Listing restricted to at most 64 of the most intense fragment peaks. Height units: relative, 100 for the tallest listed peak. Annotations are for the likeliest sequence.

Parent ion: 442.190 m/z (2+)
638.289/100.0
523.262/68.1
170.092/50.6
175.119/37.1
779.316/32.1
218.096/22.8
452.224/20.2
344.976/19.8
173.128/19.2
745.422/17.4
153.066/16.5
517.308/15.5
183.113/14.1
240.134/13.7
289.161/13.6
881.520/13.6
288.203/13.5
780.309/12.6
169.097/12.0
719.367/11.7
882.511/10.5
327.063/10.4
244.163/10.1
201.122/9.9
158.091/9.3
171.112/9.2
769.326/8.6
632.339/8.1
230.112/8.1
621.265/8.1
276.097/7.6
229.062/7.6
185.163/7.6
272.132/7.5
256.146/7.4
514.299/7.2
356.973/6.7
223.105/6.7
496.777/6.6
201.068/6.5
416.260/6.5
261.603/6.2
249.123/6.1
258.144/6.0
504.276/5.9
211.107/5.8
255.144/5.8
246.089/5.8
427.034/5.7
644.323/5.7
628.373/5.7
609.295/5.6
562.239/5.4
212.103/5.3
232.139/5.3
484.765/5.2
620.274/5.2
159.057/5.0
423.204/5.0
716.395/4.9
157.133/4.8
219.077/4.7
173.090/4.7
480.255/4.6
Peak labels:
158.091 y1-NH3+
175.119 y1+
218.096 a2+
229.062 b2-NH3+
246.089 b2+
272.132 y2-NH3+
289.161 y2+
452.224 y3+
523.262 y4+
620.274 y5-H2O+
621.265 y5-NH3+
638.289 y5+
769.326 y6+
What it could be:
  NMDAYNR [0.99]
Modifications: none | Elemental formula: C35H54N12O13S | Backbone bonds with an ion: 6 of 6 | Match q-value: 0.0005 | Order not fixed by the main ion series: none

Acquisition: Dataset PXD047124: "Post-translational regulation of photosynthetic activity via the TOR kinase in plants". Derived from Nicotiana benthamiana. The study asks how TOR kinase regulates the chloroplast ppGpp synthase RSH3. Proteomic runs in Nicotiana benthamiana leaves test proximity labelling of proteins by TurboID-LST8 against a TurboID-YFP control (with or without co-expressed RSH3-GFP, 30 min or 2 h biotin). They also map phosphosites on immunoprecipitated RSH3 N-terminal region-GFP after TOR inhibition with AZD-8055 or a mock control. Experimental condition: material: leaf. Digested with trypsin. Acquired on Q Exactive with HCD.